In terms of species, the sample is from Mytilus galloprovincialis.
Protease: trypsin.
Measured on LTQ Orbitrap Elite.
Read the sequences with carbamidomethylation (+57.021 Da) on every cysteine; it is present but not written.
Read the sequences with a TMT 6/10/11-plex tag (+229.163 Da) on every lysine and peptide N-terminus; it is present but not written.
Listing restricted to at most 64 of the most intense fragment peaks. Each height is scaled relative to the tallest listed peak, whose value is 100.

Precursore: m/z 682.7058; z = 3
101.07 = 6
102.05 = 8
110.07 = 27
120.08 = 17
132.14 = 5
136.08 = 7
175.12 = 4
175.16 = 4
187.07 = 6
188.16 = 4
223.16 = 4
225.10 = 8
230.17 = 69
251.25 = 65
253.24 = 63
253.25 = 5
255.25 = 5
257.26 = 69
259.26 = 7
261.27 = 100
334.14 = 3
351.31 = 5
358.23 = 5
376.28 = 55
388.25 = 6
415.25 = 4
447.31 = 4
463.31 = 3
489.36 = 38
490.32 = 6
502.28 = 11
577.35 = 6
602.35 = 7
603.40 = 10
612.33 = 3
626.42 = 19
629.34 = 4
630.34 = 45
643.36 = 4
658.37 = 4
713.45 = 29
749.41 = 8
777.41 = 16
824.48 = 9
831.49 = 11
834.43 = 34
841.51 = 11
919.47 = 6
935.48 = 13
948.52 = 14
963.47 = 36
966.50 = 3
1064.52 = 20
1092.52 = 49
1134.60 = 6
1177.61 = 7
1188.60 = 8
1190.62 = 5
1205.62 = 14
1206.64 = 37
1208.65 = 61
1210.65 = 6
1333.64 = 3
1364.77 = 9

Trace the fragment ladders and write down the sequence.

The precursor has m/z 682.7058 and charge 3+, which gives a neutral mass of 2045.096 Da.

With water plus a proton (19.018) as the starting point, the y ladder from the C-terminus reads:
y1 376.28: +357.26 = K(+229.16)
y2 489.36: +113.08 = L/I
y3 626.42: +137.06 = H
y4 713.45: +87.03 = S
y5 841.51: +128.06 = Q
Taking the last y ion from MH+ leaves 1204.59 = an unread stretch

b ions, from the N-terminus, starting at a proton (1.007):
b1 358.23: +357.22 = Q with the terminal +229.16
b2 415.25: +57.02 = G
b3 502.28: +87.03 = S
b4 630.34: +128.06 = Q
b5 777.41: +147.07 = F
b6 834.43: +57.02 = G
b7 963.47: +129.04 = E
b8 1092.52: +129.05 = E

The complement of y 841.51 lies 113.08 from b 1092.52: L/I

Match = QGSQFGEEIQSHIK, mass (calc.) = 2045.095 Da. Telling L from I takes more than these masses.

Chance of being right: 0.99
Ion assignments: y1 at 376.28; y2 at 489.36; y3 at 626.42; y4 at 713.45; y5 at 841.51; b1 at 358.23; b2 at 415.25; b3 at 502.28; b4 at 630.34; b5 at 777.41; b6 at 834.43; b7 at 963.47; b8 at 1092.52; y5-NH3 at 824.48; b4-H2O at 612.33; a4 at 602.35; a5 at 749.41; a7 at 935.48; a8 at 1064.52; int. FGE at 334.14; imm(Q) at 101.07; imm(E) at 102.05; imm(H) at 110.07; imm(F) at 120.08; intact tag at 230.17